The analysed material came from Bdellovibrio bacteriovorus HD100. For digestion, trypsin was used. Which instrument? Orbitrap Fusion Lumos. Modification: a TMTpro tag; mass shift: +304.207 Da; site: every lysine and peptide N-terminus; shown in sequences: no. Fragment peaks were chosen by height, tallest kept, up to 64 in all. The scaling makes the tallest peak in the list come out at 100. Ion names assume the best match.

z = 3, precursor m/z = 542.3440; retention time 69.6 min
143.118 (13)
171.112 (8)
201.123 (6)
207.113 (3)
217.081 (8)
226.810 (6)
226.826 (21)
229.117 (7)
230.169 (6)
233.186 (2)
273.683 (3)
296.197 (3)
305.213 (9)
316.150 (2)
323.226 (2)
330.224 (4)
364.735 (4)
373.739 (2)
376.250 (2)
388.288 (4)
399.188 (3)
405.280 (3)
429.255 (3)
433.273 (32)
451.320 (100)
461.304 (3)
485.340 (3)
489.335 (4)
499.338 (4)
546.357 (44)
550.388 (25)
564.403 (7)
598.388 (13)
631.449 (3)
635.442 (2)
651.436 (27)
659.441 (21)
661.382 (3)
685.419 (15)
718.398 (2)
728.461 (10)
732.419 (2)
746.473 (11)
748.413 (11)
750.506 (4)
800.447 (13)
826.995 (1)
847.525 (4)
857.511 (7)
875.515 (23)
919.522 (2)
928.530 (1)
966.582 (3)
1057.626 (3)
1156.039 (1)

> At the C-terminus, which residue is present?
K (lysine).

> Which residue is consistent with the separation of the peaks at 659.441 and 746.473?
Delta = 87.032; match: serine (S) (residue mass 87.032).

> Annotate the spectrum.
- 201.123: int IS
- 217.081: int SE
- 229.117: int EV
- 305.213: tag ion
- 316.150: int SEV
- 405.280: a1
- 433.273: b1
- 451.320: y1
- 546.357: b2
- 550.388: y2
- 631.449: a3
- 651.436: y3
- 659.441: b3
- 728.461: b4-H2O
- 746.473: b4
- 750.506: y4
- 847.525: a5
- 857.511: b5-H2O
- 875.515: b5
- 966.582: y6
- 1057.626: b7-H2O

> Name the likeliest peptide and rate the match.
QLISEVTVK
ID confidence: 0.99

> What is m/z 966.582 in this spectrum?
m/z: 966.582 | Ion: y6 | Description: the last 6 residues (SEVTVK), charge 1+

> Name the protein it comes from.
Uncharacterized protein (Bd0434, Q6MQN0), residues 84 to 92.

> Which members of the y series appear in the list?
y1, y2, y3, y4 and y6.

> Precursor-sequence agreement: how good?
The calculated m/z equals 542.3425; accordingly, the error equals +2.8 ppm.